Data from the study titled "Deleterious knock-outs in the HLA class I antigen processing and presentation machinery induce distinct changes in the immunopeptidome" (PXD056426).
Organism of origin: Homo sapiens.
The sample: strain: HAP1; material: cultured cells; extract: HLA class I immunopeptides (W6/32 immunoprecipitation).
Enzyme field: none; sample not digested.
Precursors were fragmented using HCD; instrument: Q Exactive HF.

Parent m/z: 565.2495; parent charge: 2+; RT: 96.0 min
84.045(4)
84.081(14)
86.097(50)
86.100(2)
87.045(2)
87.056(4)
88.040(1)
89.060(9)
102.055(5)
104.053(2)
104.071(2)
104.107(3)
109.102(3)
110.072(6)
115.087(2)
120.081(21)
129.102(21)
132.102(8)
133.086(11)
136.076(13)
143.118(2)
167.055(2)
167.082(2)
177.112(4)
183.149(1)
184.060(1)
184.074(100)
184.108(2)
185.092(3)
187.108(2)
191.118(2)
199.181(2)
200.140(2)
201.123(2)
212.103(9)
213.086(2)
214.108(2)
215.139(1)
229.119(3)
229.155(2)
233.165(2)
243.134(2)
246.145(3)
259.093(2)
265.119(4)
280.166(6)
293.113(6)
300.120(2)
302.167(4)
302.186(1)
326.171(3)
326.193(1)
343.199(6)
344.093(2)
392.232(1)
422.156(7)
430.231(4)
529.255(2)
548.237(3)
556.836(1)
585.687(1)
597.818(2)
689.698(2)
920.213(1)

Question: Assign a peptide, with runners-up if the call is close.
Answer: YEEMFSPNI [confident, 99%]

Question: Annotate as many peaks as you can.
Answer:
- 84.045: imm. E-H2O
- 86.097: imm. L/I
- 87.056: imm. N
- 102.055: imm. E
- 104.053: imm. M
- 120.081: imm. F
- 132.102: y1
- 136.076: imm. Y
- 229.119: y2-NH3
- 246.145: y2
- 265.119: a2
- 293.113: b2
- 326.171: y3-NH3
- 343.199: y3
- 422.156: b3
- 430.231: y4

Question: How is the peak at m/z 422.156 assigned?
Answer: Ion: b3. m/z: 422.156. Corresponds to the first 3 residues (YEE), charge 1+.

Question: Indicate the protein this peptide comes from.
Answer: G2/mitotic-specific cyclin-B2 (CCNB2, O95067), residues 222 to 230.